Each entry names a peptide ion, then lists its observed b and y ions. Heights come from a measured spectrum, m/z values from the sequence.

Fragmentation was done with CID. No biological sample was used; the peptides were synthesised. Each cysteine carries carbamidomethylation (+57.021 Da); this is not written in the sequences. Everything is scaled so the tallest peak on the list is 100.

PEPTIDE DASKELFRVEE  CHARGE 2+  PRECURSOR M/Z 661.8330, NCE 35
921.468   100 (y7)
792.425   74 (y6)
679.341   49 (y5)
588.306   48 (b10++)
568.801   44 (y9++)
604.320   42 (y10++)
532.273   32 (y4)
525.285   27 (y8++)
531.241   19 (b5)
644.325   18 (b6)
947.495   12 (b8)
1046.563   10 (b9)
474.251   9 (b8++)
1049.563   9 (y8)
791.393   8 (b7)
523.785   7 (b9++)
1136.595   5 (y9)
402.198   4 (b4)
274.103   3 (b3)
1175.605   3 (b10)
376.171   2 (y3)
277.103   1 (y2)

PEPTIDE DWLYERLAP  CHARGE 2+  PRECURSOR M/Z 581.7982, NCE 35
1047.526   100 (b8)
524.267   60 (b8++)
748.399   19 (y6)
976.489   13 (b7)
861.483   12 (y7)
302.114   11 (b2)
415.198   10 (b3)
488.748   8 (b7++)
187.108   5 (y2)
863.405   4 (b6)
456.293   3 (y4)
707.304   3 (b5)
432.206   2 (b6++)
300.192   1 (y3)

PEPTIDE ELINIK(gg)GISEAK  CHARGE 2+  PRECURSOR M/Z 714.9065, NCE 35
604.330   100 (y6)
846.468   95 (y7)
593.843   69 (y10++)
1073.595   61 (y9)
434.225   55 (y4)
537.301   51 (y9++)
959.552   27 (y8)
583.345   25 (b5)
995.588   23 (b8)
470.261   21 (b4)
825.483   20 (b6)
650.385   19 (y11++)
243.134   13 (b2)
413.245   10 (b6++)
547.309   10 (y5)
356.218   9 (b3)
480.280   9 (y8++)
1186.679   9 (y10)
1282.700   9 (b11)
218.150   8 (y2)
347.193   8 (y3)
641.854   8 (b11++)
1211.663   8 (b10)
423.738   7 (y7++)
1082.620   6 (b9)
882.504   4 (b7)
1299.763   4 (y11)
441.756   2 (b7++)
541.814   2 (b9++)
606.335   2 (b10++)
498.298   1 (b8++)

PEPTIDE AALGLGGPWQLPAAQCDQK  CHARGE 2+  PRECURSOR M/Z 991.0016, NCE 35
917.415   100 (y8)
1064.589   41 (b11)
1030.499   28 (y9)
919.965   16 (y17++)
951.505   13 (b10)
1441.689   12 (y12)
749.325   11 (y6)
1555.732   11 (y14)
1498.711   9 (y13)
678.288   8 (y5)
550.229   7 (y4)
778.370   7 (y14++)
1158.557   7 (y10)
1303.716   7 (b14)
863.422   6 (y16++)
1232.679   6 (b13)
1431.774   5 (b15)
820.362   3 (y7)
823.446   3 (b9)
1706.832   3 (b17)
426.271   2 (b5)
540.314   2 (b7)
834.912   2 (y15++)
483.293   1 (b6)
721.348   1 (y12++)
1161.641   1 (b12)

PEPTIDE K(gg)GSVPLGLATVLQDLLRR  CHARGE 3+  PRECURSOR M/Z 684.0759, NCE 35
782.980   100 (y14++)
876.031   13 (y16++)
904.541   12 (y17++)
832.515   10 (y15++)
486.267   7 (b4)
300.167   4 (b2)
672.415   3 (y5)
279.198   2 (y4++)
387.199   2 (b3)
557.388   2 (y4)
734.454   1 (y13++)
938.554   1 (b17++)

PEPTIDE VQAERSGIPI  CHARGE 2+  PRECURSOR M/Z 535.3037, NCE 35
841.453   100 (b8)
229.155   58 (y2)
842.473   56 (y8)
228.134   6 (b2)
469.756   5 (b9++)
421.740   2 (y8++)
486.292   2 (y5)
771.436   2 (y7)
642.393   1 (y6)

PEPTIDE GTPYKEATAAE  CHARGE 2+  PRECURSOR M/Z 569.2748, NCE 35
490.240   100 (y9++)
495.748   6 (b10++)
547.287   5 (b5)
919.452   4 (b9)
979.473   4 (y9)
990.489   4 (b10)
747.367   3 (b7)
219.098   2 (y2)
391.182   2 (y4)
848.415   2 (b8)
290.135   1 (y3)
719.357   1 (y7)

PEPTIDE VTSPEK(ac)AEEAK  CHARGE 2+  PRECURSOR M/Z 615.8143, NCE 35
515.756   100 (y9++)
472.240   53 (y8++)
1030.505   51 (y9)
943.473   40 (y8)
507.243   23 (b9++)
566.280   13 (y10++)
547.272   7 (y5)
201.123   6 (b2)
717.378   6 (y6)
476.235   5 (y4)
218.150   4 (y2)
1013.479   4 (b9)
347.193   3 (y3)
684.356   3 (b6)
755.393   3 (b7)
884.436   3 (b8)
1084.516   3 (b10)
514.251   2 (b5)
846.420   2 (y7)
1131.553   1 (y10)

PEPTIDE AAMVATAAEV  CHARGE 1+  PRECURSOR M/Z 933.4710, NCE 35
816.392   100 (b9)
687.349   32 (b8)
616.312   18 (b7)
545.275   6 (b6)
444.228   4 (b5)
490.251   3 (y5)
561.288   3 (y6)
791.397   2 (y8)
373.190   1 (b4)
660.356   1 (y7)
862.434   1 (y9)